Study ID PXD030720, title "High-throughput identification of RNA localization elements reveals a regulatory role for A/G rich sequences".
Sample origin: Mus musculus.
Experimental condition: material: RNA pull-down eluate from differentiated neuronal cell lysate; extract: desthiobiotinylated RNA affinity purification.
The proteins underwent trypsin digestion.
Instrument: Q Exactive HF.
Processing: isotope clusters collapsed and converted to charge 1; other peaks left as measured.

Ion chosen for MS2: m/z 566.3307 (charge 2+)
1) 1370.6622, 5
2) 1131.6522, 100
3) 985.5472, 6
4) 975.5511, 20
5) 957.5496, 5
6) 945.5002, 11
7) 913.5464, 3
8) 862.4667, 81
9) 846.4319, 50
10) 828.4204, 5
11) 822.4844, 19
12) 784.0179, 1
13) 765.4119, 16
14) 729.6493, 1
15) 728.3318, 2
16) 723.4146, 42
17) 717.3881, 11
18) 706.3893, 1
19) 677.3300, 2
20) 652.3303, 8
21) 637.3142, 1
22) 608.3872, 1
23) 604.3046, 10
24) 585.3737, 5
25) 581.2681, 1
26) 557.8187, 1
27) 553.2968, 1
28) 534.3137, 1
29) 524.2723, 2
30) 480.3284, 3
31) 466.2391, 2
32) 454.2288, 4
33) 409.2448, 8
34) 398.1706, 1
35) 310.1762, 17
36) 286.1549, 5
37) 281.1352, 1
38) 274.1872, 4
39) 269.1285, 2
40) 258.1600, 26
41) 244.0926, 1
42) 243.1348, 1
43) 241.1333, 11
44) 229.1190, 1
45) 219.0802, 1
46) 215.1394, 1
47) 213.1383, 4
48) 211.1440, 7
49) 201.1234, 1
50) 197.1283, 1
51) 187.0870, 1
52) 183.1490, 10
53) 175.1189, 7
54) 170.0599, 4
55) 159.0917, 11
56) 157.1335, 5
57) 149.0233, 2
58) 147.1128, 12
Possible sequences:
  RLPLQDVYK: 0.99
Formula: C52H86N14O14; Error: +1.8 ppm; Matched intensity: 64%; Backbone bonds with an ion: 8 of 8; Measured neutral mass: 1130.647 Da; Residues the ladder does not order: none
Peak labels: 147.1128 (y1), 310.1762 (y2), 409.2448 (y3), 524.2723 (y4), 652.3303 (y5), 765.4119 (y6), 862.4667 (y7), 975.5511 (y8), 480.3284 (b4), 608.3872 (b5), 723.4146 (b6), 822.4844 (b7), 985.5472 (b8), 957.5496 (y8-H2O), 706.3893 (b6-NH3), 557.8187 (p-NH3++), 1131.6522 (p), 183.1490 (int(LP-CO)), 211.1440 (int(LP)), 244.0926 (int(QD)), 454.2288 (int(PLQD)), 553.2968 (int(PLQDV))